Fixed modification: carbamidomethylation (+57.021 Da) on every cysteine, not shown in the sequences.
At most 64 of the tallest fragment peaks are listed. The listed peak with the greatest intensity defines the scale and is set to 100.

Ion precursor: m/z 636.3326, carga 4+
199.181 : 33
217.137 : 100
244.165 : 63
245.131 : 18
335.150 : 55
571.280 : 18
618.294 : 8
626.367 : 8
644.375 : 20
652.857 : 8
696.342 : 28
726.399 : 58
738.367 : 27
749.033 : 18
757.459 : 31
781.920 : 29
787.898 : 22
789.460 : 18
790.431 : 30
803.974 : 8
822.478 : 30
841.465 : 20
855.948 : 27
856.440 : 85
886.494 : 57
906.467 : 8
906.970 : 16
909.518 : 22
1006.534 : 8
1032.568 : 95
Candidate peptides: {"MISTANITMQFGSKPLFENVSVK": "90%"}
Modified residues: none | Theoretical neutral mass: 2541.2971 Da | Precursor error: +1.6 ppm | Bond coverage: 8 of 22 | Neutral mass: 2541.301 Da | Order not fixed by the main ion series: M1-I2, S3-N6, G12-K14, P15-K23
Assigned peaks:
* 217.14 = a2
* 1032.57 = y9
* 726.40 = y13(2+)
* 790.43 = y14(2+)
* 781.92 = y14-NH3(2+)
* 855.95 = y15(2+)
* 245.13 = b2
* 906.97 = y16(2+) isotope
* 618.29 = b6
* 906.47 = y16(2+)
* 652.86 = y12(2+)

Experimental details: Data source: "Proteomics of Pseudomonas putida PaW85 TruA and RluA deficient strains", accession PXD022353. The sample was prepared from Pseudomonas putida KT2440. Sample conditions: strain: PaW85 (KT2440 isogenic); material: whole cells; genotype: wild type; medium: M9 glucose + casamino acids; time: mid-log phase. The protease used was trypsin. Note that the instrument was LTQ Orbitrap XL.